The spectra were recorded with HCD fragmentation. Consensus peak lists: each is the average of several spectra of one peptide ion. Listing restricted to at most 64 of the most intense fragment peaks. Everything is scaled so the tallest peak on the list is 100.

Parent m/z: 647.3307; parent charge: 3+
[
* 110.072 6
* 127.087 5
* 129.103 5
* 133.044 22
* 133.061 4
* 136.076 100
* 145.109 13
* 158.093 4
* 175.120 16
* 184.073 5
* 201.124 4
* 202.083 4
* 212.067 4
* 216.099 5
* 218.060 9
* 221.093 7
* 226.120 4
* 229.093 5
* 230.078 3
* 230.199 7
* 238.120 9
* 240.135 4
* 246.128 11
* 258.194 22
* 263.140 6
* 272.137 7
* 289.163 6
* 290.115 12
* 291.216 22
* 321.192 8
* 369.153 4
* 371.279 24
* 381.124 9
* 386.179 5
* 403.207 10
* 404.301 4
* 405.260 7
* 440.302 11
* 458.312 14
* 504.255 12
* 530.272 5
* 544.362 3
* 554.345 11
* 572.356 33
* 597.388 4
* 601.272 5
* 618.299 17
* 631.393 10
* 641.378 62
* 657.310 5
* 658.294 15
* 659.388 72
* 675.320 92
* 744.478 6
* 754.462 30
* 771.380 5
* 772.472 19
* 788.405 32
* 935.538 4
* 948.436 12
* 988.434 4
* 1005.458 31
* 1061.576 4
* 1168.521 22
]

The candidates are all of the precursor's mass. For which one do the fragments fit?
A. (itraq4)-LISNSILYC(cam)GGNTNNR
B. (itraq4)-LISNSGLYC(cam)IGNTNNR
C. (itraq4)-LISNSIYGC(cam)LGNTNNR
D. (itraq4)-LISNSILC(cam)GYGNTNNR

Candidate C. Number of matched b and y ions: 13 for A, 13 for B, 17 for C and 13 for D.

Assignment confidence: near certain, 99%
Peak assignments: Y immonium at 136.076; y6+ at 675.320; b5+ at 659.388; b5-H2O+ at 641.378; b4+ at 572.356; y7+ at 788.405; y9+ at 1005.458; b6-H2O+ at 754.462; b2+ at 371.279; b1+ at 258.194; y10+ at 1168.521; C(cam) immonium at 133.044; b6+ at 772.472; y5+ at 618.299; y1+ at 175.120; y6-NH3+ at 658.294; b3+ at 458.312; tag ion at 145.109; y4+ at 504.255; y8+ at 948.436; b4-H2O+ at 554.345; b3-H2O+ at 440.302; y3+ at 403.207; a5+ at 631.393; int. GC(cam) at 218.060; int. YGC(cam) at 381.124; y2-NH3+ at 272.137; int. YG at 221.093; a1+ at 230.199; y2+ at 289.163; a6+ at 744.478; y5-NH3+ at 601.272; y3-NH3+ at 386.179; y7-NH3+ at 771.380; int. NT at 216.099; y6-H2O+ at 657.310; int. NN at 229.093; int. SN-H2O at 184.073; y9-NH3+ at 988.434; y1-NH3+ at 158.093; b7+ at 935.538; int. SN at 202.083; int. IS at 201.124; a4+ at 544.362